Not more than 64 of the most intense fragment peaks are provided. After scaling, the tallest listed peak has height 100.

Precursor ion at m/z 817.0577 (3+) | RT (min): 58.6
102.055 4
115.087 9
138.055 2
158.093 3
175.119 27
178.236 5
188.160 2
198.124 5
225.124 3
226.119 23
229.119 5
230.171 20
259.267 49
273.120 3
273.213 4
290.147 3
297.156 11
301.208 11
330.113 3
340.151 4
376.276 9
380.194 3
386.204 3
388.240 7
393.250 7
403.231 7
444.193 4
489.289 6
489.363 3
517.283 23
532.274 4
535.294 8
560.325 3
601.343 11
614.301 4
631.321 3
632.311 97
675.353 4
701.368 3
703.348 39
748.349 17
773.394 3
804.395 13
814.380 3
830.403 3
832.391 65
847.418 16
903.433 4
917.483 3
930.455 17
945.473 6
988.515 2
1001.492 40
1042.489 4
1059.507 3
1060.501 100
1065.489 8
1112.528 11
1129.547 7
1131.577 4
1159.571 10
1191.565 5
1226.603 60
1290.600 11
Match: [+229.1629]-ASEN[+0.9840]AEIDVPQAM[+15.9949]VDTELDR, probability 0.99
Theoretical neutral mass: 2448.1529 Da
Error: -0.7 ppm
Share of listed intensity explained: 82%
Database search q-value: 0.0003
Observed mass: 2448.151 Da
Assignments: y1+ at 175.12 | y2+ at 290.15 | y3+ at 403.23 | y4+ at 532.27 | y6+ at 748.35 | y7+ at 847.42 | y9+ at 1065.49 | y11+ at 1290.60 | b1+ at 301.21 | b2+ at 388.24 | b3+ at 517.28 | b4+ at 632.31 | b5+ at 703.35 | b6+ at 832.39 | b7+ at 945.47 | b8+ at 1060.50 | b9+ at 1159.57 | y1-NH3+ at 158.09 | y2-NH3+ at 273.12 | y3-NH3+ at 386.20 | y8-CH4SO+ at 930.46 | y9-CH4SO+ at 1001.49 | y10-CH4SO+ at 1129.55 | y11-CH4SO+ at 1226.60 | b4-H2O+ at 614.30 | b6-H2O+ at 814.38 | b8-H2O+ at 1042.49 | a1+ at 273.21 | a3+ at 489.29 | a5+ at 675.35 | a6+ at 804.40 | a7+ at 917.48 | a9+ at 1131.58 | int PQ-CO at 198.12 | int PQ at 226.12 | int ID at 229.12 | int PQA at 297.16 | int PQAM[+15.9949] at 444.19 | immonium E at 102.06 | whole tag at 230.17

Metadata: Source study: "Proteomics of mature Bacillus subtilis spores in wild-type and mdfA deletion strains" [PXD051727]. Sample organism: Bacillus subtilis PY79. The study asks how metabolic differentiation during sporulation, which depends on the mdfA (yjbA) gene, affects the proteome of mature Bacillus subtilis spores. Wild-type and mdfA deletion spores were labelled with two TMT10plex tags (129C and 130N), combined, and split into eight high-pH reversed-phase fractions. Conditions of this sample: strain: PY79; material: mature spores; extract: high pH reversed-phase peptide fraction; fraction: 1. Proteolytic enzyme: trypsin. MS instrument: Orbitrap Fusion.